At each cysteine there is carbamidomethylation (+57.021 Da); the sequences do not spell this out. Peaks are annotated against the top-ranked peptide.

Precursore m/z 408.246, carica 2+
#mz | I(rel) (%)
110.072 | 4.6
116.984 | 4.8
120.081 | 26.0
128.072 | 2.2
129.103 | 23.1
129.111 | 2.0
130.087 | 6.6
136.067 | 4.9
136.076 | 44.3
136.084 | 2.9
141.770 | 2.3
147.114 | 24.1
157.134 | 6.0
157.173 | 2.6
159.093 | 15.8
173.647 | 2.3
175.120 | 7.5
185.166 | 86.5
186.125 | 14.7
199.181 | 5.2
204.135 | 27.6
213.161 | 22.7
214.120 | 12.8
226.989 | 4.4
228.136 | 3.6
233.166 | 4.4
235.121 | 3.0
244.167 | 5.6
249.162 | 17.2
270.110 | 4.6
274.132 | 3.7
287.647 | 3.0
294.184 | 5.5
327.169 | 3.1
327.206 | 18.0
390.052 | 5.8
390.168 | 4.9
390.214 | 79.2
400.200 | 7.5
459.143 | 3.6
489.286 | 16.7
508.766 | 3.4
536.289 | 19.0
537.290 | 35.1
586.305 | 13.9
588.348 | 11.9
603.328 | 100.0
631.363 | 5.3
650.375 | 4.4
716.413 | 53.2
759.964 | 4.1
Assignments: y5 at 603.328 | a2 at 185.166 | y3 at 390.214 | y6 at 716.413 | y2 at 204.135 | y1 at 147.114 | y1-H2O at 129.103 | b2 at 213.161 | b3 at 327.206 | y4 at 489.286 | imm W at 159.093 | y2-H2O at 186.125 | y5-NH3 at 586.305 | internal NV at 214.120 | internal NVW at 400.200 | y1-NH3 at 130.087 | internal LN at 228.136
Best candidate: VLNVWGK [99%]
Elemental formula: C39H62N10O9
Backbone bonds with an ion: 6 of 6
Protein match: Myoglobin (MB, P02144)
Position in protein: 11-17
Taxon: Homo sapiens
Stretches of unproven order: none

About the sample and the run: The origin of the sample is Homo sapiens. The fragments were produced by HCD.